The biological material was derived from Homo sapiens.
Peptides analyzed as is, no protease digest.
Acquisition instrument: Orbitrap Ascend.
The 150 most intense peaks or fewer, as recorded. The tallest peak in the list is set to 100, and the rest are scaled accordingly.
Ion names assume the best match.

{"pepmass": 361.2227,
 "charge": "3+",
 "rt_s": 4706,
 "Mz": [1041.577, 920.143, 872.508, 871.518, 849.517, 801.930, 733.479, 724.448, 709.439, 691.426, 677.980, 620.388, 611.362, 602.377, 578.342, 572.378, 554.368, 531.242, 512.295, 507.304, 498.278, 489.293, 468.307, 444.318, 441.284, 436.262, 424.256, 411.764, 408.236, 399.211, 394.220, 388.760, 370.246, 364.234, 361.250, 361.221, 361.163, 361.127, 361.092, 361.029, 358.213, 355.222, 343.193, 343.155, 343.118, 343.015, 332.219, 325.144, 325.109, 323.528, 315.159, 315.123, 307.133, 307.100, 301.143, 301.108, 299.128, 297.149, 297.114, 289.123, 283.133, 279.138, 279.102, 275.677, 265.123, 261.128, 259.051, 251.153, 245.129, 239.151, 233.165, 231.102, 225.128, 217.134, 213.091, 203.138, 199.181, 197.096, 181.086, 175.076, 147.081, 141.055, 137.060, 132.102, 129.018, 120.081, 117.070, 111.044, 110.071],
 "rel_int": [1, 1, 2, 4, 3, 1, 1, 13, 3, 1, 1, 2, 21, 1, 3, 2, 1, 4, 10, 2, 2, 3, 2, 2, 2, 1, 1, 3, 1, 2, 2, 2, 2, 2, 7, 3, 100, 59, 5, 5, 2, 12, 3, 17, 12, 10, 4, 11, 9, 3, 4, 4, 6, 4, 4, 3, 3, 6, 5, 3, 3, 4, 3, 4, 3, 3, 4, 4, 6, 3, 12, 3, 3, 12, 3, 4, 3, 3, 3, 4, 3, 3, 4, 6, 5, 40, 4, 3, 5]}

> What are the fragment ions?
132.102 -> y1; 512.295 -> y4; 611.362 -> y5; 724.448 -> y6; 871.518 -> y7; 436.262 -> y7(2+); 323.528 -> y8(3+); 358.213 -> b3; 408.236 -> y3-NH3; 355.222 -> precursor-H2O(3+); 361.221 -> precursor(3+); 110.071 -> H immonium; 120.081 -> F immonium

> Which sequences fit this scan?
{"LPFIVSHRL": 0.99}